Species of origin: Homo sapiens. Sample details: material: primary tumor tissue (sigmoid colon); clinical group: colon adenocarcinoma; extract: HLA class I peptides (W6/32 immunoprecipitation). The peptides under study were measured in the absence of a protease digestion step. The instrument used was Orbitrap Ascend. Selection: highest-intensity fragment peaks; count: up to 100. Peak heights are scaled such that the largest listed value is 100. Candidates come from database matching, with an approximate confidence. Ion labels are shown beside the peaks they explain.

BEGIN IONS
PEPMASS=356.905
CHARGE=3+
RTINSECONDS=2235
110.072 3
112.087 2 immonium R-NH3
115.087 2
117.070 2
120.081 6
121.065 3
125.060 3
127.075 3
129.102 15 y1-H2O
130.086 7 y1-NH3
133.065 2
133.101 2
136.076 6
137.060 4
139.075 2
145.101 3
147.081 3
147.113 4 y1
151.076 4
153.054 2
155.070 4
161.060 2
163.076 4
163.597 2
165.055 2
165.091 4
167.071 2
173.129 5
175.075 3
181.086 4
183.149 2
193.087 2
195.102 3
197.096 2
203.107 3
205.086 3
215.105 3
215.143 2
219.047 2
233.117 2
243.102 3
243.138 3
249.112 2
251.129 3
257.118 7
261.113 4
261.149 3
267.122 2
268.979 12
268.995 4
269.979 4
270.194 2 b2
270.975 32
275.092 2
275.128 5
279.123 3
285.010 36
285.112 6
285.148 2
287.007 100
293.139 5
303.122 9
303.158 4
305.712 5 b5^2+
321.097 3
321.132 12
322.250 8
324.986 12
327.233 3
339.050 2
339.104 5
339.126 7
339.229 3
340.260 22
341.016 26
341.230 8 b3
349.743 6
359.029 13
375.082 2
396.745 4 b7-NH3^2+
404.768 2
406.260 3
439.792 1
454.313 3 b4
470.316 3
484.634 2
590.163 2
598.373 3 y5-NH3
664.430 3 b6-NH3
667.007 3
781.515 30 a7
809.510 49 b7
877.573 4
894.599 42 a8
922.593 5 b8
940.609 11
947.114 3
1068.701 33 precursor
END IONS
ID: RLAIRAQLK
Certainty: 90%
Chemical formula: C47H89N17O11
Intensity explained: 30%
Cleavages seen: 6 of 8
Protein's organism: Homo sapiens
Measured neutral mass: 1067.693 Da
Residues the ladder does not order: R1-L2, A6-Q7